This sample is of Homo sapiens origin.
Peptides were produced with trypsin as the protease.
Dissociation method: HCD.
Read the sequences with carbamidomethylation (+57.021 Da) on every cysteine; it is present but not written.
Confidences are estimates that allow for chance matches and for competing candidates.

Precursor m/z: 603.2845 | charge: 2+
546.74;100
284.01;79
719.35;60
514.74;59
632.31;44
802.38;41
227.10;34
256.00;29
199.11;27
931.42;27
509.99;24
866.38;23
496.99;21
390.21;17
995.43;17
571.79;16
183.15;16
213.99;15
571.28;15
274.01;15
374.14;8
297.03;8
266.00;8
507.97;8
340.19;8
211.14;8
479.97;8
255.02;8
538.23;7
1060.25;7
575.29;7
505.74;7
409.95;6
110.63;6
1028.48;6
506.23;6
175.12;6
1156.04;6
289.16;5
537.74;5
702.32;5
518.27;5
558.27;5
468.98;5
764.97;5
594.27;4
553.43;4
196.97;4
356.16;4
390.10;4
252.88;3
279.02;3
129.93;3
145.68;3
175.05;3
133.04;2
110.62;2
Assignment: LPEM(ox)SGGQTNR
Probability correct: 99%
Modifications: oxidation on M4
Precursor error: +3.2 ppm
Share of listed intensity explained: 57%
Backbone bonds with an ion: 10 of 10
Order not fixed by the main ion series: none
Peaks accounted for:
546.74,y10++
719.35,y7
514.74,y10-CH4SO++
632.31,y6
802.38,y8-CH4SO
931.42,y9-CH4SO
866.38,y8
390.21,y3
995.43,y9
571.79,precursor-CH4SO++ M+1
183.15,a2
571.28,precursor-CH4SO++
374.14,int. PEM(ox)
340.19,b3
211.14,b2
538.23,y10-NH3++
575.29,y5
1028.48,y10-CH4SO
175.12,y1
289.16,y2
537.74,y10-H2O++
702.32,y7-NH3
518.27,y4